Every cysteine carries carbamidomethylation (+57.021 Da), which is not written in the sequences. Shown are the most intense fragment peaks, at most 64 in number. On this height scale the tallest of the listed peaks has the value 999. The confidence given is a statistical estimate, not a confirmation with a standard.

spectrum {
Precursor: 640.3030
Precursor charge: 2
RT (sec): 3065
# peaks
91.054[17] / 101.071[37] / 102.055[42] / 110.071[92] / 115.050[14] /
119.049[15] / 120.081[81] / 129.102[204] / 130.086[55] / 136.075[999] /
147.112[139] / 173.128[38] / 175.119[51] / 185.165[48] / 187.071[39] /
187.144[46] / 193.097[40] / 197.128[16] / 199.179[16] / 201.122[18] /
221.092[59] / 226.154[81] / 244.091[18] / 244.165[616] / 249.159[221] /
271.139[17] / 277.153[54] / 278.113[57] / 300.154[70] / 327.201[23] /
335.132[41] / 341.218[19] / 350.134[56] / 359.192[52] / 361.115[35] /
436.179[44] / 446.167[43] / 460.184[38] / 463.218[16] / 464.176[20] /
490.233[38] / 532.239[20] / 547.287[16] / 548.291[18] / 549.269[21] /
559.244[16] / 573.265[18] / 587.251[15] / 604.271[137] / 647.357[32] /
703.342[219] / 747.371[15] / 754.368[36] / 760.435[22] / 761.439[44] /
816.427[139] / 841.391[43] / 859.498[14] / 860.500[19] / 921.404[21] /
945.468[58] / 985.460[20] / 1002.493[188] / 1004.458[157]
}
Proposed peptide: GGYGEIVNMDPK
Estimated confidence: almost certain, 99%
PTMs: none
Chemical formula: C55H86N14O19S
Monoisotopic mass: 1278.5914 Da
Explained intensity: 74%
Backbone bonds with an ion: 10 of 11
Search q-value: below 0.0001
Protein's organism: Nasonia vitripennis
Residues whose order the peaks leave open: none
Assignments:
m/z 102.06: E immonium
m/z 115.05: b2
m/z 129.10: y1-18
m/z 130.09: y1-17
m/z 136.08: Y immonium
m/z 147.11: y1
m/z 187.07: int. GE
m/z 193.10: int. GY-28
m/z 221.09: int. GY
m/z 226.15: y2-18
m/z 244.17: y2
m/z 278.11: b3
m/z 300.15: int. GEI
m/z 327.20: int. IVN
m/z 335.13: b4
m/z 350.13: int. YGE
m/z 359.19: y3
m/z 361.12: int. NMD
m/z 436.18: a5
m/z 446.17: b5-18
m/z 460.18: int. VNMD
m/z 463.22: int. YGEI
m/z 464.18: b5
m/z 490.23: y4
m/z 559.24: b6-18
m/z 587.25: y5-17
m/z 604.27: y5
m/z 703.34: y6
m/z 816.43: y7
m/z 921.40: b9
m/z 945.47: y8
m/z 985.46: y9-17
m/z 1002.49: y9

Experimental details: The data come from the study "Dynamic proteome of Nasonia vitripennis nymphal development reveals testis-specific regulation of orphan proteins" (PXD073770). Sample source (organism): Nasonia vitripennis. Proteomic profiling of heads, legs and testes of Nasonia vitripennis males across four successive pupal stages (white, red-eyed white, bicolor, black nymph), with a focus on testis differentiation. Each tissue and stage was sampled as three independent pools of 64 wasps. Peptides were generated by digestion with trypsin. Run on Q Exactive HF.